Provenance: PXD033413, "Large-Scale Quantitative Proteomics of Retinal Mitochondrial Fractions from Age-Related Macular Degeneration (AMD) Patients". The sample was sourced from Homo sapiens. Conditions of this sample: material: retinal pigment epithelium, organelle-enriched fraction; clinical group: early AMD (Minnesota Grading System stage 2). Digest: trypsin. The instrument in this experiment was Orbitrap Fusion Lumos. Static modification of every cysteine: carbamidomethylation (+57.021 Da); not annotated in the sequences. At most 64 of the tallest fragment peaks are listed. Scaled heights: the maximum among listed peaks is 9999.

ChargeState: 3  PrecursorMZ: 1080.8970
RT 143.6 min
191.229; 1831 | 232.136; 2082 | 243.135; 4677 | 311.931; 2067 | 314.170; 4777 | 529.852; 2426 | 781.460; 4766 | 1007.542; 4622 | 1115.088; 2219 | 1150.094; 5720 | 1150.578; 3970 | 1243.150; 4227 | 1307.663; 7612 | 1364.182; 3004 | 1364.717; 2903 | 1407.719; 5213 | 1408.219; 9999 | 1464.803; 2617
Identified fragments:
ion	m/z
y7+	781.460
y9+ +PE	1007.542
y20++	1150.094
y22++ +SV	1243.150
y23++ +E	1307.663
y24++ +I	1364.182
y25++ +S	1407.719
b2+ +IE	243.135
b3+ +A	314.170
y25++ isotope	1408.219
Likeliest peptide: IEALSIESVASCLFDRLELSPEPEGPLLR 0.90
Theoretical neutral mass: 3239.6748 Da
Precursor error: -1.7 ppm
Explained intensity: 73%
Bonds covered: 9 of 28
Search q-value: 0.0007
Organism: Homo sapiens
Precursor neutral mass: 3239.669 Da
Residues the ladder does not order: I1-E2, S8-V9, A10-S20, P21-E22, P23-R29